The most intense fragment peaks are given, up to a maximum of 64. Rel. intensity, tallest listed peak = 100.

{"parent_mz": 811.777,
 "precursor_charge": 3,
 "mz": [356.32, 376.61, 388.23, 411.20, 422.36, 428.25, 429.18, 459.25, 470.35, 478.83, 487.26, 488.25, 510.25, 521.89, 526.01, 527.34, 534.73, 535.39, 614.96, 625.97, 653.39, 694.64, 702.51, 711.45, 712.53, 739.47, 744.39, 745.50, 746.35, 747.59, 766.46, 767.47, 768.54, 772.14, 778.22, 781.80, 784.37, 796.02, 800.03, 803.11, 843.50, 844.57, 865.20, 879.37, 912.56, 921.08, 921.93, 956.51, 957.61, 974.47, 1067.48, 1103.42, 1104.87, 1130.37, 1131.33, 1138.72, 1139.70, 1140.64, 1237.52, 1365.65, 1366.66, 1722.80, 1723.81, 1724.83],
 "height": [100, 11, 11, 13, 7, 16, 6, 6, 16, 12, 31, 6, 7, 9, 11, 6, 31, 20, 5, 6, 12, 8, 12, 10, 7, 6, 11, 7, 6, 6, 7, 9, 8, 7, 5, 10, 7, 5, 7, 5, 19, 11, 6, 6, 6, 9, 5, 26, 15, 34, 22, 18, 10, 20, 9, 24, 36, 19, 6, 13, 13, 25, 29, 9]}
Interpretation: [+229.1629]-ASVPC[+57.0215]VIFFDELDALVPRR 0.99
Modified residues: a TMT 6/10/11-plex tag on the N-terminus and carbamidomethylation on C5 | Matched intensity: 61% | Backbone bonds with an ion: 13 of 18 | Source protein: Ribosome biogenesis ATPase RIX7 (RIX7, Q07844) | Residues: 624-642 | Organism: Saccharomyces cerevisiae | Neutral mass: 2432.309 Da | Stretches of unproven order: P4-C5, L12-D13, A14-L15, P17-R18
Ion assignments: 356.32 [y6++], 388.23 [b2+], 411.20 [y3-NH3+], 428.25 [y3+], 429.18 [y3+ iso1], 459.25 [a3+], 470.35 [y8++], 478.83 [b7++], 487.26 [b3+], 488.25 [b3+ iso1], 510.25 [y4-NH3+], 526.01 [y9-H2O++], 527.34 [y4+], 534.73 [y9++], 625.97 [b9++], 711.45 [y6+], 744.39 [b5+], 745.50 [b5+ iso1], 843.50 [b6+], 844.57 [b6+ iso1], 956.51 [b7+], 957.61 [b7+ iso1], 974.47 [y16++], 1067.48 [y18++], 1130.37 [b18++], 1365.65 [b10+], 1366.66 [b10+ iso1], 1722.80 [b13+], 1723.81 [b13+ iso1]

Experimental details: Sample from Saccharomyces cerevisiae. Conditions of this sample: run type: fraction series; method: TMT 2-plex, multinotch SPS-MS3, Orbitrap Fusion; fraction: super-fraction 11. Fragment m/z values are accurate only to about 0.5.